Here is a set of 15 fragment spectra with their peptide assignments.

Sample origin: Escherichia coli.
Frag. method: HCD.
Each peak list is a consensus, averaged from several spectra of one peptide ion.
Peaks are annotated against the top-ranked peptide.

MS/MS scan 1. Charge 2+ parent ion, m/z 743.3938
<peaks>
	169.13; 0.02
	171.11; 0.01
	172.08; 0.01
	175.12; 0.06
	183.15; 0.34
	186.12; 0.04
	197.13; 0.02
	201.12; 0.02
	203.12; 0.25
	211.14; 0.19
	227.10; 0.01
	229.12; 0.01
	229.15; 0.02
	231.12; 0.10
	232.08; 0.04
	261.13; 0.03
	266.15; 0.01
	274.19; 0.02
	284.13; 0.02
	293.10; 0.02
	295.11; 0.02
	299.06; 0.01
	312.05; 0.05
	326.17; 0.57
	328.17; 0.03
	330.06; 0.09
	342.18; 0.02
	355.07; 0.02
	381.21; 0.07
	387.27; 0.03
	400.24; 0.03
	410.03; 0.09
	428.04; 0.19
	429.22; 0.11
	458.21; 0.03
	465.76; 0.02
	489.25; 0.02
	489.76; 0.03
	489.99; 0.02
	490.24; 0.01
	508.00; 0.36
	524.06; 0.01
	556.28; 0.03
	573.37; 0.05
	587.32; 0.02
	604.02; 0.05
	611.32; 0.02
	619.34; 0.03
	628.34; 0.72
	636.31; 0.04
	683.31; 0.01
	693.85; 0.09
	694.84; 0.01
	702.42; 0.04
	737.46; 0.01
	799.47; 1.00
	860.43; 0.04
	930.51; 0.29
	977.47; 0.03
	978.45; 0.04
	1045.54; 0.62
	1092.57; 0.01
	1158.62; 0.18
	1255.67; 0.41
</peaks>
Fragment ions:
  175.12 y_1
  274.19 y_2
  387.27 y_3
  573.37 y_5
  702.42 y_6
  799.47 y_7
  400.24 y_7^2+
  930.51 y_8
  465.76 y_8^2+
  1045.54 y_9
  1158.62 y_10
  1255.67 y_11
  628.34 y_11^2+
  231.12 b_2
  328.17 b_3
  556.28 b_5
  619.34 y_11-18^2+
  203.12 a_2
  183.15 PL-28 internal
  201.12 LD-28 internal
  211.14 PL internal
  227.10 PE internal
  229.12 LD internal
  326.17 PLD internal
  342.18 MPL internal
  683.31 PLDMPE internal
Proposed peptides:
* VMPLDMPESVLVR (99%)
Calculated monoisotopic mass: 1484.7731 Da

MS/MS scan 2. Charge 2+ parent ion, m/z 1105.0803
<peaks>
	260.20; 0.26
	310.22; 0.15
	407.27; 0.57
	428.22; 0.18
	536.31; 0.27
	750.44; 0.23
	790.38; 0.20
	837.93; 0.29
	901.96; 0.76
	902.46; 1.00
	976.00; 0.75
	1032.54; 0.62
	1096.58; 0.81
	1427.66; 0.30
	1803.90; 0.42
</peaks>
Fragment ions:
  260.20 y_2
  407.27 y_3
  536.31 y_4
  750.44 y_6
  790.38 b_8
  901.96 b_17^2+
  1096.58 precursor-17^2+
  902.46 b_17^2+ isotope
Proposed peptides:
* VKASTMGDREAELATLEFLK (90%)
Calculated monoisotopic mass: 2208.1460 Da

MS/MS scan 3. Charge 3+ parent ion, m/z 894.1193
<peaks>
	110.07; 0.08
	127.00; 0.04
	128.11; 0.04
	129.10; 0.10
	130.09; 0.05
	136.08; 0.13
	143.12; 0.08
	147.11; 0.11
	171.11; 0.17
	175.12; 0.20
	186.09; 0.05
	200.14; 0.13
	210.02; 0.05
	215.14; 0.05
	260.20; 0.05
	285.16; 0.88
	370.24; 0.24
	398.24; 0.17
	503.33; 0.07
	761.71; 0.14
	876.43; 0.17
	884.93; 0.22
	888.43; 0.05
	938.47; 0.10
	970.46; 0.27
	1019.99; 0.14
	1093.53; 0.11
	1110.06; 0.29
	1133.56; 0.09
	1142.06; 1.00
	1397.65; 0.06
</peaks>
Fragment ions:
  175.12 y_1
  503.33 y_4
  1397.65 y_12
  970.46 y_18^2+
  1019.99 y_19^2+
  1093.53 y_20^2+
  1142.06 y_21^2+
  171.11 b_2
  285.16 b_3
  398.24 b_4
  938.47 y_18-64^2+
  1110.06 y_21-64^2+
  1133.56 y_21-17^2+
  143.12 a_2
  370.24 a_4
  186.09 AN internal
Proposed peptides:
* VANLPFVGSDVLASAAC(+57.02)M(+15.99)DKDVTKR (90%)
Calculated monoisotopic mass: 2679.3360 Da

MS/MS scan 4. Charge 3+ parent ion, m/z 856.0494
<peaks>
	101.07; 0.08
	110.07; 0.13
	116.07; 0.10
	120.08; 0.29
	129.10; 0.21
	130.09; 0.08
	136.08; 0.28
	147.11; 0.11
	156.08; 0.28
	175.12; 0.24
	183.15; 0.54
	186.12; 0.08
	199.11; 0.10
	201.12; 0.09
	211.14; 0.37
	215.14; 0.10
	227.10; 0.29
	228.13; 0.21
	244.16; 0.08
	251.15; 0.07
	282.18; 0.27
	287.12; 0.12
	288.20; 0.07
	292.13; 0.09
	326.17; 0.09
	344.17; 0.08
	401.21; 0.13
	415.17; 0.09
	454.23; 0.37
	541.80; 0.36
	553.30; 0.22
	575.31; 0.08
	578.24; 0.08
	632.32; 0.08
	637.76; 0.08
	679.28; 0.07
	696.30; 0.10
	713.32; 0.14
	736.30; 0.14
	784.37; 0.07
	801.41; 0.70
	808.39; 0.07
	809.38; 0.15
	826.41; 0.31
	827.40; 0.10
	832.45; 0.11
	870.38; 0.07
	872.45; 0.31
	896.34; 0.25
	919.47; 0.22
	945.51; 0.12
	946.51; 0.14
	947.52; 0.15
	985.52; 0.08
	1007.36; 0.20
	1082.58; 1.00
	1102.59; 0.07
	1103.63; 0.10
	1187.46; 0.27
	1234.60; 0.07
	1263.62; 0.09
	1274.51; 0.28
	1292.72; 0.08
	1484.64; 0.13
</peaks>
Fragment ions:
  156.08 y_1
  287.12 y_2
  415.17 y_3
  578.24 y_4
  679.28 y_5
  736.30 y_6
  896.34 y_7
  1187.46 y_9
  228.13 b_2
  713.32 b_6
  826.41 b_7
  1007.36 y_8-17
  696.30 b_6-17
  808.39 b_7-18
  809.38 b_7-17
  101.07 immonium Q
  110.07 immonium H
  136.08 immonium Y
  827.40 b_7 isotope
Proposed peptides:
* VQDQNQIPELN(+0.98)VYQC(+57.02)GTYQMH (98%)
Calculated monoisotopic mass: 2565.1264 Da

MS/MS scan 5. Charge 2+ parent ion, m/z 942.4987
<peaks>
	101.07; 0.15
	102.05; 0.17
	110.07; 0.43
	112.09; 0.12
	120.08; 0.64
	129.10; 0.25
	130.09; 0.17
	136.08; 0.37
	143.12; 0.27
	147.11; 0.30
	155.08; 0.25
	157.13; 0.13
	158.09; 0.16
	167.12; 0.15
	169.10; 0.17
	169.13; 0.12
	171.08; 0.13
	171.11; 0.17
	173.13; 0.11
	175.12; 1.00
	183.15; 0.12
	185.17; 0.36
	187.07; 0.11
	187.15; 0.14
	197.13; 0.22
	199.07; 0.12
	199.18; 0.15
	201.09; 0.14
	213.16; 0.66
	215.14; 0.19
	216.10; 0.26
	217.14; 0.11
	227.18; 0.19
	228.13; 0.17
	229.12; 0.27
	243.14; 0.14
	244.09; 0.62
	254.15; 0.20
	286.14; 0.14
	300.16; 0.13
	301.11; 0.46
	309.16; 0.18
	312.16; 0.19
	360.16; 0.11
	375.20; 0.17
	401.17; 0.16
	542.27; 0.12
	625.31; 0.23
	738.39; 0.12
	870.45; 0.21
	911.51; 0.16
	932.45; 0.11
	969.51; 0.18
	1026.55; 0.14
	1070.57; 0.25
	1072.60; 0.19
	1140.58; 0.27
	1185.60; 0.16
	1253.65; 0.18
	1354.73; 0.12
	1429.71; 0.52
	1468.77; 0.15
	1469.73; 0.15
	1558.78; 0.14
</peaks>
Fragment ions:
  175.12 y_1
  542.27 y_4
  870.45 y_7
  969.51 y_8
  1070.57 y_9
  1185.60 y_10
  1429.71 y_12
  213.16 b_2
  158.09 y_1-17
  185.17 a_2
  360.16 PFD internal
  101.07 immonium Q
  102.05 immonium E
  112.09 immonium R-17
  120.08 immonium F
  136.08 immonium Y
Proposed peptides:
* VLIEPFDTVTVQGFYR (99%)
Calculated monoisotopic mass: 1882.9829 Da

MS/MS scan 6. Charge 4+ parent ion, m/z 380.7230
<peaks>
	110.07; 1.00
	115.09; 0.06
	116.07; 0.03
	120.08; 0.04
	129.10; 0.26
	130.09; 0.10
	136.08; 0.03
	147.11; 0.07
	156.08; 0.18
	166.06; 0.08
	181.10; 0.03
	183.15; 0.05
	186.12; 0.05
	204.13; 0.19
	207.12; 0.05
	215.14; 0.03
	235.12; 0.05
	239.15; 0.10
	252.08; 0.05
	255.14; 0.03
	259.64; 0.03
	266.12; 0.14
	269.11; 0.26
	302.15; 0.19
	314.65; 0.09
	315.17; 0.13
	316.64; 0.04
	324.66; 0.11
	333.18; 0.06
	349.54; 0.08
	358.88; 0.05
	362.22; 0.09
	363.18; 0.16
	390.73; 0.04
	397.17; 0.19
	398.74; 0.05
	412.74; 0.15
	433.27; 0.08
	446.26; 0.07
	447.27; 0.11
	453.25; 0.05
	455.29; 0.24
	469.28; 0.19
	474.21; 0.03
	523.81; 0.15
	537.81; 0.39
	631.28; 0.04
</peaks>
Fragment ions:
  147.11 y_1
  204.13 y_2
  333.18 y_3
  446.26 y_4
  362.22 b_6^2+
  412.74 b_7^2+
  469.28 b_8^2+
  537.81 b_9^2+
  358.88 b_9^3+
  129.10 y_1-18
  130.09 y_1-17
  186.12 y_2-18
  315.17 y_3-18
  239.15 b_2-17
  120.08 b_2-17^2+
  215.14 TL internal
  110.07 immonium H
Proposed peptides:
* VRPVRDTLHLEGK (99%)
Calculated monoisotopic mass: 1518.8631 Da

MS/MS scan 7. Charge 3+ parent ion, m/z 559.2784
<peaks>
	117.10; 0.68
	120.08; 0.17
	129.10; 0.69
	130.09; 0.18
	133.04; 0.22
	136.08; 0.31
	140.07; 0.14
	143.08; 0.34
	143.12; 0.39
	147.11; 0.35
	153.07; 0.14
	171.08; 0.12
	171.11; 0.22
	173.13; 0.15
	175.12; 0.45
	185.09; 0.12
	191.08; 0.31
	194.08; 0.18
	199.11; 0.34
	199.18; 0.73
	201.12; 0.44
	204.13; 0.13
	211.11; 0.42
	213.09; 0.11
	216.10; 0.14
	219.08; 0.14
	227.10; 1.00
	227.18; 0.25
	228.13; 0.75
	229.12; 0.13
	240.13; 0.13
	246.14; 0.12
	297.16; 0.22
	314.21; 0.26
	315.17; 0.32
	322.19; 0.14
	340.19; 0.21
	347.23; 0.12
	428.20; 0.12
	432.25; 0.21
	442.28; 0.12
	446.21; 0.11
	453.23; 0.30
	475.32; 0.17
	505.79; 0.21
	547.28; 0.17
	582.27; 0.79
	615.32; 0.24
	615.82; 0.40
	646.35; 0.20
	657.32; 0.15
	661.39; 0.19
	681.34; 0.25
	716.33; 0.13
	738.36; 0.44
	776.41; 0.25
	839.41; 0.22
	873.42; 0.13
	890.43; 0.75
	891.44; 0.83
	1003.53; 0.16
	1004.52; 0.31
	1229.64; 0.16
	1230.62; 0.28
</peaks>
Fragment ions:
  147.11 y_1
  347.23 y_3
  475.32 y_4
  661.39 y_6
  776.41 y_7
  891.44 y_8
  1004.52 y_9
  1230.62 y_11
  615.82 y_11^2+
  681.34 y_12^2+
  228.13 b_2
  315.17 b_3
  446.21 b_4
  129.10 y_1-18
  130.09 y_1-17
  873.42 y_8-18
  211.11 b_2-17
  297.16 b_3-18
  428.20 b_4-18
  340.19 PEI internal
Proposed peptides:
* VQSMPEIN(+0.98)DADKTVK (99%)
Calculated monoisotopic mass: 1674.8135 Da

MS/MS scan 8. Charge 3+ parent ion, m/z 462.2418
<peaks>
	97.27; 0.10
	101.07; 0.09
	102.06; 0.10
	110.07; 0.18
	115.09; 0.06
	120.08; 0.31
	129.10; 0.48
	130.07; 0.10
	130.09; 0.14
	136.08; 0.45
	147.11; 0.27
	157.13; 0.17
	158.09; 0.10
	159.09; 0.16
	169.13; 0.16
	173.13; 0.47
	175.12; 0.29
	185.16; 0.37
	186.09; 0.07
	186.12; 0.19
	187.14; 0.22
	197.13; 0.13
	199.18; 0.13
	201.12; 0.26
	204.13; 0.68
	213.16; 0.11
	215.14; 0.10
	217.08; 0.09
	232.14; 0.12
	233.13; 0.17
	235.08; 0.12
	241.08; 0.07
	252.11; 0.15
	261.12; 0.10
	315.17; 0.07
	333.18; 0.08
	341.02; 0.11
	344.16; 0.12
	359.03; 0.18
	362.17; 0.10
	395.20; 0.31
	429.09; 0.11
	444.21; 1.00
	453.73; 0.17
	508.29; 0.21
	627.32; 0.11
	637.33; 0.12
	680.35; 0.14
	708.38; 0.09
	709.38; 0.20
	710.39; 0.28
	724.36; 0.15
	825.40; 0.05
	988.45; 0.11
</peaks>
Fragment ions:
  175.12 y_1
  232.14 y_2
  395.20 y_3
  508.29 y_4
  637.33 y_5
  724.36 y_6
  825.40 y_7
  201.12 b_2
  158.09 y_1-17
  173.13 a_2
  344.16 PYT-18 internal
  362.17 PYT internal
  102.06 immonium E
  136.08 immonium Y
Proposed peptides:
* TVVPYTSEIYGR (99%)
Calculated monoisotopic mass: 1383.7034 Da

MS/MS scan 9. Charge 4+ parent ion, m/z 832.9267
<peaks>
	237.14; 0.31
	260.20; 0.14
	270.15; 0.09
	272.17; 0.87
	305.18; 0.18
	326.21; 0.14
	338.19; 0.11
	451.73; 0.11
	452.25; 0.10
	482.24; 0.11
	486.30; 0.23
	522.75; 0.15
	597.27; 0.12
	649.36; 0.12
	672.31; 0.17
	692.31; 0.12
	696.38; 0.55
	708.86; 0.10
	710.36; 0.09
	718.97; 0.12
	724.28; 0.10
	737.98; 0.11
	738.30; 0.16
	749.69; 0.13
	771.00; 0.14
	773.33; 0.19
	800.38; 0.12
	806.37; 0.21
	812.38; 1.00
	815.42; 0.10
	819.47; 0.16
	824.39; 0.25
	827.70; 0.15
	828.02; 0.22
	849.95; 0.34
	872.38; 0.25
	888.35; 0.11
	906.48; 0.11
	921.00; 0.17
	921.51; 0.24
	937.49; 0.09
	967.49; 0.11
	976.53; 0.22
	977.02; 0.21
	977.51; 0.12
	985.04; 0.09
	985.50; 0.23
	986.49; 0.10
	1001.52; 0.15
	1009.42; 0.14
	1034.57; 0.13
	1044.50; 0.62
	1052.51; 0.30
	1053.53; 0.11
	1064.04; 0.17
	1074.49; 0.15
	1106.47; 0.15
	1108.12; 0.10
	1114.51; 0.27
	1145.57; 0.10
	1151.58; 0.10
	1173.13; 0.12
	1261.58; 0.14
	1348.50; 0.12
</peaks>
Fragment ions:
  260.20 y_2
  486.30 y_4
  649.36 y_5
  819.47 y_7
  921.00 y_17^2+
  985.04 y_18^2+
  1034.57 y_19^2+
  237.14 b_2
  338.19 b_3
  872.38 b_7
  1114.51 b_9
  1261.58 b_10
  976.53 y_18-17^2+
  921.51 y_17^2+ isotope
  977.02 y_18-17^2+ isotope
  977.51 y_18-17^2+ 2nd isotope
Proposed peptides:
* VHTFEEEIEFVQGLNHSTGKNIGIYPEIK (90%)
Calculated monoisotopic mass: 3327.6776 Da

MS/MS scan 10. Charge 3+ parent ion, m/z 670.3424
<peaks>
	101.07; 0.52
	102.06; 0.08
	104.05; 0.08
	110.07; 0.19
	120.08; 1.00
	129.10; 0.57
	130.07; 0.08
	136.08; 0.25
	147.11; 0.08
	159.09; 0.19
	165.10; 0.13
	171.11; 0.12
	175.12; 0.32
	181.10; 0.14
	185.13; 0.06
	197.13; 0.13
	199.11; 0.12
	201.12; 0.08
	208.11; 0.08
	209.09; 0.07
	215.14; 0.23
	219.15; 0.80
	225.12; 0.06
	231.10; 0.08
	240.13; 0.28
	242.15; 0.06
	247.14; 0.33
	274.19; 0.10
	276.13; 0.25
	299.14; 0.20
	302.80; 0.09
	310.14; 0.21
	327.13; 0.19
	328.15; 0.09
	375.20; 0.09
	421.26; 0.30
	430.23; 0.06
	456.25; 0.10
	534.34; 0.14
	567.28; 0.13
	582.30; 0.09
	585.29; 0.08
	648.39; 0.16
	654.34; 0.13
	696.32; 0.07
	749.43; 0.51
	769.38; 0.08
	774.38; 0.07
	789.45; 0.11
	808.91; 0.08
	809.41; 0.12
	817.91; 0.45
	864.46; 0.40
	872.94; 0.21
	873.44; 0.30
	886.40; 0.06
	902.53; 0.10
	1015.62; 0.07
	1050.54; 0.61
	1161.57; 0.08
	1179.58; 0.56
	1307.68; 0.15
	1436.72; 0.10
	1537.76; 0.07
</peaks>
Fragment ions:
  175.12 y_1
  274.19 y_2
  421.26 y_3
  534.34 y_4
  648.39 y_5
  749.43 y_6
  864.46 y_7
  1050.54 y_8
  1179.58 y_9
  1307.68 y_10
  654.34 y_10^2+
  1436.72 y_11
  1537.76 y_12
  769.38 y_12^2+
  817.91 y_13^2+
  247.14 b_2
  375.20 b_3
  1161.57 y_9-18
  808.91 y_13-18^2+
  809.41 y_13-17^2+
  872.94 y_14-18^2+
  873.44 y_14-17^2+
  219.15 a_2
  171.11 PT-28 internal
  181.10 PT-18 internal
  199.11 PT internal
  231.10 TE internal
  276.13 FQ internal
  310.14 PTE-18 internal
  328.15 PTE internal
  456.25 PTEK internal
  585.29 PTEKE internal
  101.07 immonium Q
  102.06 immonium E
  120.08 immonium F
  159.09 immonium W
Proposed peptides:
* VFQPTEKEWDTNLFVR (99%)
Calculated monoisotopic mass: 2008.0054 Da

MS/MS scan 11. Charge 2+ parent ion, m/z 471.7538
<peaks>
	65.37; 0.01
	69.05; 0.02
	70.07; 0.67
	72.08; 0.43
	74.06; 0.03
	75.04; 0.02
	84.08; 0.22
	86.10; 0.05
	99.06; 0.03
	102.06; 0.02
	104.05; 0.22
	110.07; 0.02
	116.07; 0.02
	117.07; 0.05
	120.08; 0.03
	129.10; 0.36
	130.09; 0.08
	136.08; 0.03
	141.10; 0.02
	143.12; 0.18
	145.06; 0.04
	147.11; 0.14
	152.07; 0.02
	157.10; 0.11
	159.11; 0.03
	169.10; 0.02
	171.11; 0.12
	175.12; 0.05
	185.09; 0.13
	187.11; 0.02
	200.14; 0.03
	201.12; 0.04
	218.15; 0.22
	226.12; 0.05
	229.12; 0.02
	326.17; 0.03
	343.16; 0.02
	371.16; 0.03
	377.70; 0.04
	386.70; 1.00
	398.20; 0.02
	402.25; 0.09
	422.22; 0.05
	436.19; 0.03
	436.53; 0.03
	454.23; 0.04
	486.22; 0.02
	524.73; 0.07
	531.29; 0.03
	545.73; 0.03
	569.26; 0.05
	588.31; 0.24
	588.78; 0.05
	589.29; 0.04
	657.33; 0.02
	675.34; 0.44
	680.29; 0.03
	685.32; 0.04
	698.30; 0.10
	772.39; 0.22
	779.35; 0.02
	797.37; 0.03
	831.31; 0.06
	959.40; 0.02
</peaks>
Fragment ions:
  175.12 y_1
  402.25 y_4
  531.29 y_5
  588.31 y_6
  675.34 y_7
  772.39 y_8
  386.70 y_8^2+
  422.22 y_9^2+
  171.11 b_2
  657.33 y_7-18
  377.70 y_8-18^2+
  143.12 a_2
  117.07 SG-28 internal
  141.10 AP-28 internal
  145.06 SG internal
  157.10 PS-28 internal
  169.10 AP internal
  185.09 PS internal
  371.16 PSGE internal
  70.07 immonium P
  72.08 immonium V
  102.06 immonium E
Proposed peptides:
* VAPSGEGAVR (99%)
Calculated monoisotopic mass: 941.4930 Da

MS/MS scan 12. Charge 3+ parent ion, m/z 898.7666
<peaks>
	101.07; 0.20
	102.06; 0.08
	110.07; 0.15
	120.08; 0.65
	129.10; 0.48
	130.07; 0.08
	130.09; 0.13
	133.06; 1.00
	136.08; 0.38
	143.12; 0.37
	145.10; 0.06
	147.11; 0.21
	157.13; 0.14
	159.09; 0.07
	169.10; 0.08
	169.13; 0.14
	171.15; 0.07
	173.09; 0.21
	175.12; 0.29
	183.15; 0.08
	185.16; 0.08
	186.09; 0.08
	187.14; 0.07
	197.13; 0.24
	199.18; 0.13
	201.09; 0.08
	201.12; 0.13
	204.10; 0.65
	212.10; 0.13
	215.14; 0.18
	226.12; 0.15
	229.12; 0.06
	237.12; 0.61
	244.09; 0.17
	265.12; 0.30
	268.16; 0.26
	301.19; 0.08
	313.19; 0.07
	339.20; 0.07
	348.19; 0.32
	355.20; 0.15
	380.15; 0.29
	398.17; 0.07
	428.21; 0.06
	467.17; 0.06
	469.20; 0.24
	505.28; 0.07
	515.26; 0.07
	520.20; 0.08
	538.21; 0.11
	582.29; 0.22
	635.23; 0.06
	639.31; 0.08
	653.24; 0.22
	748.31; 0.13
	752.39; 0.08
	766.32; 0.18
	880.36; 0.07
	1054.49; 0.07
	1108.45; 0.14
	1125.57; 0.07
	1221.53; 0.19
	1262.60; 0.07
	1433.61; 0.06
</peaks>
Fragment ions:
  133.06 y_1
  204.10 y_2
  265.12 b_2
  380.15 b_3
  467.17 b_4
  538.21 b_5
  653.24 b_6
  766.32 b_7
  880.36 b_8
  1108.45 b_11
  1221.53 b_12
  186.09 y_2-18
  520.20 b_5-18
  635.23 b_6-18
  748.31 b_7-18
  1433.61 b_14-17
  237.12 a_2
  244.09 GGE internal
  101.07 immonium Q
  102.06 immonium E
  136.08 immonium Y
Proposed peptides:
* TYDSADLNGGNLQTGLTAGGEALTAVAN (90%)
Calculated monoisotopic mass: 2693.2780 Da

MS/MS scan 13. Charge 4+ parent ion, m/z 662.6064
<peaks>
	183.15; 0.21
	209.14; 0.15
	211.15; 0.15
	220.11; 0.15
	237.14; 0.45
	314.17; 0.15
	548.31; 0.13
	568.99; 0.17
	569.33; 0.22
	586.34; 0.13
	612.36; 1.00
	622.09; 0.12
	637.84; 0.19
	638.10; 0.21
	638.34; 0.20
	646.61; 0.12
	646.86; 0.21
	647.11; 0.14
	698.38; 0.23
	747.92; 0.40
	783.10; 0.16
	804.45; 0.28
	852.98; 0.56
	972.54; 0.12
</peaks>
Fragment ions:
  612.36 y_11^2+
  698.38 y_13^2+
  747.92 y_14^2+
  852.98 y_16^2+
  568.99 y_16^3+
  637.84 y_23^4+
  237.14 b_2
  209.14 a_2
  646.61 precursor-64^4+
  183.15 PL-28 internal
  211.15 PL internal
  569.33 y_16^3+ isotope
  638.10 y_23^4+ isotope
  638.34 y_23^4+ 2nd isotope
  646.86 precursor-64^4+ isotope
  647.11 precursor-64^4+ 2nd isotope
Proposed peptides:
* VHM(+15.99)AHITHPLVGDPVYGGRPRPPK (90%)
Calculated monoisotopic mass: 2646.3965 Da

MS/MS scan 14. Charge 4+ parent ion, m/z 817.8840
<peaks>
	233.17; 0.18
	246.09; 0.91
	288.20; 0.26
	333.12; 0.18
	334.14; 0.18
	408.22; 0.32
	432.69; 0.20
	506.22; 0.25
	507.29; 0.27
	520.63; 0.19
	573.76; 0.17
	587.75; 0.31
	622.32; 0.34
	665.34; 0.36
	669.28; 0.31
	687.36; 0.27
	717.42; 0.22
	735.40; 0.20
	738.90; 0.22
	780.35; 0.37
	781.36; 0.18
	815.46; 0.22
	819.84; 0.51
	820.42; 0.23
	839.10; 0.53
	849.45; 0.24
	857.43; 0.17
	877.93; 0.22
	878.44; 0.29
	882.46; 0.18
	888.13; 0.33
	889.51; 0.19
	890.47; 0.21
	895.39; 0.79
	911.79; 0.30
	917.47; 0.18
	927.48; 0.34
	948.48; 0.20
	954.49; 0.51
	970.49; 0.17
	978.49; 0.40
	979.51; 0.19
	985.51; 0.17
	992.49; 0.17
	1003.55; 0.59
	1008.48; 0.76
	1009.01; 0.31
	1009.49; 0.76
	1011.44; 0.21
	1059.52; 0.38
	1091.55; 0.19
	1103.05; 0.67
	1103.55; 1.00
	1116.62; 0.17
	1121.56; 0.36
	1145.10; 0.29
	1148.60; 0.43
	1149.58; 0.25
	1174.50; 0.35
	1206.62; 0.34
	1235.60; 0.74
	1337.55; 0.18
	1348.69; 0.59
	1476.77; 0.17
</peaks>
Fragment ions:
  665.34 y_5
  895.39 y_7
  1008.48 y_8
  1121.56 y_9
  1235.60 y_10
  1348.69 y_11
  1476.77 y_12
  738.90 y_12^2+
  820.42 y_13^2+
  877.93 y_14^2+
  927.48 y_15^2+
  1009.01 y_16^2+
  1059.52 y_17^2+
  1103.05 y_18^2+
  1103.55 y_9-18
  878.44 y_14^2+ isotope
  1009.49 y_8 isotope
Proposed peptides:
* TYYFN(+0.98)KN(+0.98)MSTYVDYKINLLDDNQFTR (99%)
Calculated monoisotopic mass: 3267.5070 Da

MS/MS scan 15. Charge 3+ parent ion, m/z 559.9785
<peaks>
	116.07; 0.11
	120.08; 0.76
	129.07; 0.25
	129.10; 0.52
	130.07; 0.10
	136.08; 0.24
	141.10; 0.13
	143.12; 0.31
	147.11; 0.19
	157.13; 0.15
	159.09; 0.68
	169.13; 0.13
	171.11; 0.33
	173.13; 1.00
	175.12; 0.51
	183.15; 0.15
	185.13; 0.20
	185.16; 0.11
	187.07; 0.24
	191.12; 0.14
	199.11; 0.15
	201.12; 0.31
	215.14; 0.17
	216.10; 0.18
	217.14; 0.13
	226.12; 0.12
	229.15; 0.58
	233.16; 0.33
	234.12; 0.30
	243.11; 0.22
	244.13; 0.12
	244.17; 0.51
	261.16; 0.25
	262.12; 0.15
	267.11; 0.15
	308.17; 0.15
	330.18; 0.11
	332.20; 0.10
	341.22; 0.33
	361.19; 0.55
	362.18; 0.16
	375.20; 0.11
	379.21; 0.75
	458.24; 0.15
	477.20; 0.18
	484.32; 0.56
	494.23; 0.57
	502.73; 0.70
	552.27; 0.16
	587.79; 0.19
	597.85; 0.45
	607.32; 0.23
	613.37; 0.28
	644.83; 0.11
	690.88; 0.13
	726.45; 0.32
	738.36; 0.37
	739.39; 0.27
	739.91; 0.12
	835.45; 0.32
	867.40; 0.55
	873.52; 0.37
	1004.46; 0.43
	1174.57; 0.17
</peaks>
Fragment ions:
  175.12 y_1
  484.32 y_4
  613.37 y_5
  726.45 y_6
  873.52 y_7
  690.88 y_11^2+
  201.12 b_2
  173.13 a_2
  477.20 PTYD internal
  120.08 immonium F
  136.08 immonium Y
Proposed peptides:
* TVPTYDKFIEPVLR (99%)
Calculated monoisotopic mass: 1676.9138 Da